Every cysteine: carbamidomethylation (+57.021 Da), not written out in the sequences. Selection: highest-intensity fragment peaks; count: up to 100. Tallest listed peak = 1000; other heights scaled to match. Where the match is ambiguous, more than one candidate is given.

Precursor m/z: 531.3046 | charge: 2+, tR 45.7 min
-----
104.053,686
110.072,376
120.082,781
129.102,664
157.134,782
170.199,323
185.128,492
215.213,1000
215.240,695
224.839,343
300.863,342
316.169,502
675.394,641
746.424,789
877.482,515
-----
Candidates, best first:
- ALMAGLASSLK (highly likely, 90%)
Elemental formula: C46H84N12O14S
Calculated monoisotopic mass: 1060.5951 Da
From protein: Alanine--tRNA ligase (alaS, P9WFW7)
Residues: 733-743
Observed mass: 1060.595 Da
Residues whose order the peaks leave open: A1-L2, G5-K11
Interpreted peaks: 104.053 is immonium M, 129.102 is y1-H2O, 157.134 is a2, 185.128 is b2, 316.169 is b3, 675.394 is y7, 877.482 is y9

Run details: Sample from Mycobacterium tuberculosis. Conditions of this sample: material: cells; medium: Middlebrook 7H9 with OADC; extract: whole-cell lysate, in-gel trypsin digest. The proteins were cleaved with trypsin. Analysis was carried out on Q Exactive.